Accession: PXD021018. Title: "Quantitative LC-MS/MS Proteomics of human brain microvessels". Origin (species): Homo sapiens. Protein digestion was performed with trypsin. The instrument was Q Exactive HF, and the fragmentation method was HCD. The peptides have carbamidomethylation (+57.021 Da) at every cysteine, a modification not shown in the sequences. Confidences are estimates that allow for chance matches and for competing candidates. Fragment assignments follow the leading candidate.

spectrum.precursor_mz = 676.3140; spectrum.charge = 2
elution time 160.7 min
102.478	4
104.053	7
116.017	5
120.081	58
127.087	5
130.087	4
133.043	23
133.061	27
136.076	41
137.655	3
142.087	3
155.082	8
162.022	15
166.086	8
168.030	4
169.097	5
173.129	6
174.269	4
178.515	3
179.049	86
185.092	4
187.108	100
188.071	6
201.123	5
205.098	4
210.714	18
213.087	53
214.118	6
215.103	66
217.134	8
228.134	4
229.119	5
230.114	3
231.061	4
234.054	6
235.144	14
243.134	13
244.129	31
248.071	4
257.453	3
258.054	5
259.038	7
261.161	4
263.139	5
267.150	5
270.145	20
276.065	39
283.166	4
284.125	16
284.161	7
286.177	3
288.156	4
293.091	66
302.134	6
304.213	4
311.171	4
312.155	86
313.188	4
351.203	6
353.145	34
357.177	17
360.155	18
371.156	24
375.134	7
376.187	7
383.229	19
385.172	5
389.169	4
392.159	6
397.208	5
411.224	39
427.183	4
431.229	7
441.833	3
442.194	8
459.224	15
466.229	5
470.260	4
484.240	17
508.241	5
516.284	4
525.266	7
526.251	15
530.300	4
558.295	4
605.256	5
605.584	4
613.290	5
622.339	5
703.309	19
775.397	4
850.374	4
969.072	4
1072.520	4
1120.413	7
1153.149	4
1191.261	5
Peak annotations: y1 +C 179.049; y2 +N 293.091; y3 +V 392.159; y6 +PDV 703.309; y7 +F 850.374; b2 +DV 215.103; b3 +S 302.134; b4 +S 389.169; y2-NH3 276.065; y3-NH3 375.134; b3-H2O 284.125; b4-H2O 371.156; b5-H2O 484.240; a2 187.108; internal SSL-H2O 270.145; internal SSL 288.156; internal PDV 312.155; internal VVN 313.188; internal FPD 360.155; internal PDVV 411.224; internal FPDV 459.224; internal PDVVN 525.266; immonium F 120.081; immonium C(cam) 133.043
Likeliest peptide: DVSSLFPDVVNC
Confidence: almost certain, 99%
Molecular formula: C58H90N14O21S; Precursor error: +0.7 ppm; Explained intensity: 55%; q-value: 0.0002; Species: Homo sapiens; Precursor neutral mass: 1350.613 Da; Specificity: one end was not made by the enzyme; Residues the ladder does not order: D1-V2, P7-V9